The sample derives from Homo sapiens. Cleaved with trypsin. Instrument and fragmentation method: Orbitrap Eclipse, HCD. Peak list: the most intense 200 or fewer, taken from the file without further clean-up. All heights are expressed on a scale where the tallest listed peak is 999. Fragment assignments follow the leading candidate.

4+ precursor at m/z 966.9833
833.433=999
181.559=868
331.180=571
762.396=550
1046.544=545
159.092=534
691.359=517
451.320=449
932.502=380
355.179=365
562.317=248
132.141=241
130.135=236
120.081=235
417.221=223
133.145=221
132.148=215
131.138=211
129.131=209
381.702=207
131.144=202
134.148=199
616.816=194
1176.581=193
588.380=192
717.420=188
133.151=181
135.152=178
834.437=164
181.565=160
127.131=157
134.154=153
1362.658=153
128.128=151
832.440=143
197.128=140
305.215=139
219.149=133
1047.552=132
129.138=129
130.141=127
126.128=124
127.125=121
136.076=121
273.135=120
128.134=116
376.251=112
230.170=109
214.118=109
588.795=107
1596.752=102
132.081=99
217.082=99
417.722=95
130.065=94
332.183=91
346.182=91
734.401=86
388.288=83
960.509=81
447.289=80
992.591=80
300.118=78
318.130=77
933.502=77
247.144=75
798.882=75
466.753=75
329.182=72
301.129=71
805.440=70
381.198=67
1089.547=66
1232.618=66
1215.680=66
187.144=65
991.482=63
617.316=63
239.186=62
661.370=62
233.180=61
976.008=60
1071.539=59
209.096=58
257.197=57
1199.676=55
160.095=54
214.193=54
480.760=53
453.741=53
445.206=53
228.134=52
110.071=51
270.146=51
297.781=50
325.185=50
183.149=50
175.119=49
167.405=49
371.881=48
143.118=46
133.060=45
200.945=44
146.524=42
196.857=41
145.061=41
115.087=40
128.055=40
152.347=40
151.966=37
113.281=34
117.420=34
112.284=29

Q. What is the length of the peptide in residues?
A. It has 28 residues.

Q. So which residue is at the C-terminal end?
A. Lysine, K.

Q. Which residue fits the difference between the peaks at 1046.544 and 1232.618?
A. Gap: 186.074 | Match: tryptophan (W) | Residue mass: 186.079

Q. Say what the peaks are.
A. 110.071 imm(H), 120.081 imm(F), 126.128 reporter, 127.125 reporter, 127.131 reporter, 128.128 reporter, 128.134 reporter, 129.131 reporter, 129.138 reporter, 130.135 reporter, 130.141 reporter, 131.138 reporter, 131.144 reporter, 132.141 reporter, 132.148 reporter, 133.145 reporter, 133.151 reporter, 134.148 reporter, 134.154 reporter, 135.152 reporter, 159.092 imm(W), 160.095 imm(W) isotope, 214.118 int. VN, 217.082 int. TD, 219.149 int. VF-CO, 228.134 int. LN, 247.144 int. VF, 273.135 int. NW-CO, 300.118 int. TDT-H2O, 301.129 int. NW, 305.215 intact tag, 318.130 int. TDT, 329.182 int. TLN, 376.251 b1, 447.289 b2, 451.320 y1, 480.760 y5++, 562.317 b3, 588.380 y2, 588.795 y7++, 691.359 b4, 717.420 y3, 734.401 a5, 762.396 b5, 798.882 y10++, 805.440 a6, 832.440 y4, 833.433 b6, 834.437 b6 isotope, 932.502 b7, 933.502 b7 isotope, 960.509 y5, 1046.544 b8, 1047.552 b8 isotope, 1071.539 y6-H2O, 1089.547 y6, 1176.581 y7, 1232.618 b9, 1362.658 y8, 1596.752 y10

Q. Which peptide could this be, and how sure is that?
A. [TMTpro]-AADEAAVNWVFVTDTLNFSFWSEQDEHK[TMTpro] (99%)

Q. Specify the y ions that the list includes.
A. y1, y2, y3, y4, y5, y6, y7, y8 and y10.

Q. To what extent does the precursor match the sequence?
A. The calculated m/z comes out at 966.9805, for an error of +2.9 ppm.